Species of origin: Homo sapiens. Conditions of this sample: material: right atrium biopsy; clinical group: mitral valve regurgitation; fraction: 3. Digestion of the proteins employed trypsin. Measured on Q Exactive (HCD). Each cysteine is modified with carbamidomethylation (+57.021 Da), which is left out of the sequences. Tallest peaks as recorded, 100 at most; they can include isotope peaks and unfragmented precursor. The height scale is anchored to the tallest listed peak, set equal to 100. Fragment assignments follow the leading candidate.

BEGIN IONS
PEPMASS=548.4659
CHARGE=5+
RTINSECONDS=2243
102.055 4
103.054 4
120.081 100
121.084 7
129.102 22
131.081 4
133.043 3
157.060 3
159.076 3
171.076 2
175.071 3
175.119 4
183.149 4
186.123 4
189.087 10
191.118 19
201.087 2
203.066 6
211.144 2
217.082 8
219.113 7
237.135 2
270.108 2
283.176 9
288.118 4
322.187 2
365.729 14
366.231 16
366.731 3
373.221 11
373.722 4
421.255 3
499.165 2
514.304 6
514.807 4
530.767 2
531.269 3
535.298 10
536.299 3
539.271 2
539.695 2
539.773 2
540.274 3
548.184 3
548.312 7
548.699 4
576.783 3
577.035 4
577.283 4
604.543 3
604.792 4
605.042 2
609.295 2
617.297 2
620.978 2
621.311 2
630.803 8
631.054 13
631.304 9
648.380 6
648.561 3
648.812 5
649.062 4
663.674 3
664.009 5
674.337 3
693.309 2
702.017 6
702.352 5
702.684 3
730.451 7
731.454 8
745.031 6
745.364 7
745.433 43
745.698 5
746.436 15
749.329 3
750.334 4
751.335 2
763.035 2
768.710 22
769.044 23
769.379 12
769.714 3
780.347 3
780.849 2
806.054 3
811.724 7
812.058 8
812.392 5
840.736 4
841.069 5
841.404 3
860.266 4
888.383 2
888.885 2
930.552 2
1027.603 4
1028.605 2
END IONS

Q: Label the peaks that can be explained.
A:
  175.119 y1
  322.187 y2
  421.255 y3
  535.298 y4
  648.380 y5
  745.433 y6
  373.221 y6++
  930.552 y8
  1027.603 y9
  514.304 y9++
  674.337 y11++
  620.978 y15+++
  663.674 y16+++
  702.017 y17+++
  745.031 y18+++
  768.710 y19+++
  811.724 y20+++
  840.736 y21+++
  219.113 b2
  191.118 a2
  131.081 int(AS-CO)
  159.076 int(AS)
  183.149 int(PL-CO)
  186.123 int(GK)
  189.087 int(SE-CO)
  201.087 int(EA)
  211.144 int(PL)
  217.082 int(SE)
  270.108 int(ASE-H2O)
  283.176 int(PGK)
  288.118 int(ASE)
  102.055 imm E
  120.081 imm F
  133.043 imm C(cam)
  121.084 imm F 13C
  373.722 y6++ 13C
  514.807 y9++ 13C
  536.299 y4 13C
  621.311 y15+++ 13C
  664.009 y16+++ 13C
  702.352 y17+++ 13C
  702.684 y17+++ 13C2
  745.364 y18+++ 13C
  745.698 y18+++ 13C2
  746.436 y6 13C
  769.044 y19+++ 13C
  769.379 y19+++ 13C2
  769.714 y19+++ 13C3
  812.058 y20+++ 13C
  812.392 y20+++ 13C2
  841.069 y21+++ 13C
  841.404 y21+++ 13C2
  1028.605 y9 13C

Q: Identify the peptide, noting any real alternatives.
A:
#1 FASEAEDKIREDCCPGKPLNVFR [0.99]